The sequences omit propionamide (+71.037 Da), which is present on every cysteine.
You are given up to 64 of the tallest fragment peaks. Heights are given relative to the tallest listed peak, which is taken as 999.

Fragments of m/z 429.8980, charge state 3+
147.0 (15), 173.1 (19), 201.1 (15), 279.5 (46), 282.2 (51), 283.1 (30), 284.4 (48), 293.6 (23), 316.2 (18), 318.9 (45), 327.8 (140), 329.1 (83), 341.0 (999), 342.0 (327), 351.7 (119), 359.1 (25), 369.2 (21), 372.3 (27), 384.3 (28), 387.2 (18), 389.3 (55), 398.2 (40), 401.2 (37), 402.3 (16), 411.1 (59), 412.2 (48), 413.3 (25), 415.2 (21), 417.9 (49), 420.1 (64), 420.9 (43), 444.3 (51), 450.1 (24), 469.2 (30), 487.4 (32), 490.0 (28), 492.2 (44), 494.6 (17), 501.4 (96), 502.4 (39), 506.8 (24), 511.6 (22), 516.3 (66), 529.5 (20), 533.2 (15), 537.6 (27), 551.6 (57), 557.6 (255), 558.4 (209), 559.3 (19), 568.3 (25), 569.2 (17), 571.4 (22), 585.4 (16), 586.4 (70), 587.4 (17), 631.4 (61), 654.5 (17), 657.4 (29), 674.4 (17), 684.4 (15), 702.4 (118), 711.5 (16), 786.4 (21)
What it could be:
  ANAETVAEIIEK (0.99)
PTMs: none | Elemental formula: C55H94N14O21 | Matched intensity: 17% | Backbone bonds with an ion: 6 of 11 | Observed mass: 1286.672 Da | Order taken from the database: A1-A3, E4-T5, I10-K12
Fragment annotation:
  389.3 y3 +IEK
  631.4 y5 +EI
  702.4 y6 +A
  351.7 y6 2+
  516.3 y9 2+ +ETV
  487.4 b5
  586.4 b6 +V
  657.4 b7 +A
  329.1 b7 2+
  786.4 b8 +E
  469.2 b5-H2O
  587.4 b6 isotope

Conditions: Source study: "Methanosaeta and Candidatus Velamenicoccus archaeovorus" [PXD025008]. Conditions of this sample: run type: fraction series; organism: Methanosaeta and Candidatus Velamenicoccus archaeovorus (enrichment culture); material: cells; medium: methanogenic medium with limonene as carbon source; fraction: gel slice 10. Proteins were proteolysed with trypsin. How were the spectra acquired? On LTQ Orbitrap Velos, using CID. Fragments were measured at unit resolution, so match them within 0.5 m/z.